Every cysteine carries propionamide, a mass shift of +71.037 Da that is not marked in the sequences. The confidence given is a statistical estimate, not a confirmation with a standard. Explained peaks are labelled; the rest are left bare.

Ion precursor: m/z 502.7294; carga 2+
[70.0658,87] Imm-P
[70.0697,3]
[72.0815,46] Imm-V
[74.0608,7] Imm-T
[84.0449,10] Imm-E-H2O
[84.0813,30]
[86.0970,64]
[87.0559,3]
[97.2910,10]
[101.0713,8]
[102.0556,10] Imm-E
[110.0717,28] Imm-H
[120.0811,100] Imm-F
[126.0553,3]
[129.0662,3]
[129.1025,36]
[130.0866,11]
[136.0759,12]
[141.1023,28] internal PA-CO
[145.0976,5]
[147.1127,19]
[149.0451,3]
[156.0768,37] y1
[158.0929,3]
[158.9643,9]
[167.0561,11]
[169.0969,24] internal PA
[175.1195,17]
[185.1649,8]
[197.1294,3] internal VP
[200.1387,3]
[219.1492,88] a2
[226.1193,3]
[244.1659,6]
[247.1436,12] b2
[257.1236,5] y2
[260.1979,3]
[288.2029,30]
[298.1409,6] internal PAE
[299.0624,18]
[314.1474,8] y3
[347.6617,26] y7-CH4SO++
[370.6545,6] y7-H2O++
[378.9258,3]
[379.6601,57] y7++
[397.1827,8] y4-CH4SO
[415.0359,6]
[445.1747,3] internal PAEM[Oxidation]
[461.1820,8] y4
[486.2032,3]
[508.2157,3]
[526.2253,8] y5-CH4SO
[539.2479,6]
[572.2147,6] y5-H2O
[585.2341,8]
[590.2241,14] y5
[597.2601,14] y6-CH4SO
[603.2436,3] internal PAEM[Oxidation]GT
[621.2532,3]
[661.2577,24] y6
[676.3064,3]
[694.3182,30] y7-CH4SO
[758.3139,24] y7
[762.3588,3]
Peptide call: FVPAEM[Oxidation]GTH
ID confidence: secure, 99%
Modified residues: oxidation on M6 | Molecular formula: C44H65N11O14S | Theoretical neutral mass: 1003.4433 Da | Bond coverage: 7 of 8 | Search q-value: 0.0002 | Taxon: Homo sapiens | Precursor neutral mass: 1003.444 Da | Cleavage: one end was not made by the enzyme | Order not fixed by the main ion series: F1-V2

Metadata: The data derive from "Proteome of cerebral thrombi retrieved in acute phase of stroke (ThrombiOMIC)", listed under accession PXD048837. Source species: Homo sapiens. Thrombi homogenized in urea/thiourea/DDM/DTT lysis buffer, 100 µg protein short-run on urea PAGE, gel cut at 40 kDa, in-gel trypsin digestion; nanoLC (EASY-Spray C18, 120 min gradient) on Q Exactive Plus, label-free DDA. Sample details: material: cerebral thrombus; clinical group: acute ischemic stroke with large vessel occlusion; treatment: mechanical thrombectomy; extract: gel portion 130-40 kDa, in-gel tryptic digest. The digest was prepared with trypsin. Frag. method: HCD.